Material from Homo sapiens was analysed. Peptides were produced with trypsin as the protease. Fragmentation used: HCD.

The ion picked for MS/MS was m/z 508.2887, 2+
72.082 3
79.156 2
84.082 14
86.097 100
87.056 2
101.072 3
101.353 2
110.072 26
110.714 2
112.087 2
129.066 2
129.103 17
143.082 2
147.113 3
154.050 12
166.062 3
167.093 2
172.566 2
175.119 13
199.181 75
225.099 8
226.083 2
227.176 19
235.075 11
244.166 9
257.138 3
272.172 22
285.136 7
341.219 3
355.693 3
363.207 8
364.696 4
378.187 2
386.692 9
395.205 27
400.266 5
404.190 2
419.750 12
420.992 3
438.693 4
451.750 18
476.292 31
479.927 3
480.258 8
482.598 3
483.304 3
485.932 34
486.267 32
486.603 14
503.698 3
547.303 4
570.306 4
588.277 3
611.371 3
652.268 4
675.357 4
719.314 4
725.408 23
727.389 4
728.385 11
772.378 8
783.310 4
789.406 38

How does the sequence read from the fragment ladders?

Precursor m/z = 508.2887, charge = 2+, neutral mass = 1014.563 Da.

Reading the y ions from the C-terminus, with water plus a proton (19.018) as the start:
y1 175.119: +156.101 = R
y2 272.172: +97.053 = P
y3 400.266: +128.094 = K
y4 547.303: +147.037 = M(+15.99)
y5 675.357: +128.054 = Q
y6 789.406: +114.049 = N
End of the y ladder to MH+: 226.16 = tentatively L/I + L/I

From the N-terminus, the b series, with one proton (1.007) as its origin:
b2 227.176: +226.169 = tentatively L/I + L/I
b3 341.219: +114.043 = N

Sequence with mass gaps: (226.169 Da)NQM[Oxidation]KPR.

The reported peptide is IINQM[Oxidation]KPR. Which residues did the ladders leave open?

226.169 Da is II, whose residues add up to 226.168.
The peptide's calculated mass is 1014.564 Da.

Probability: 99%
Fragment matches: {"175.119": "y1", "272.172": "y2", "400.266": "y3", "547.303": "y4", "675.357": "y5", "789.406": "y6", "395.205": "y6++", "451.750": "y7++", "227.176": "b2", "341.219": "b3", "483.304": "y4-CH4SO", "725.408": "y6-CH4SO", "772.378": "y6-NH3", "363.207": "y6-CH4SO++", "386.692": "y6-NH3++", "419.750": "y7-CH4SO++", "727.389": "b6-NH3", "199.181": "a2", "476.292": "prec-CH4SO++", "84.082": "imm(K-NH3)", "86.097": "imm(L/I)", "87.056": "imm(N)", "101.072": "imm(Q)", "112.087": "imm(R-NH3)"}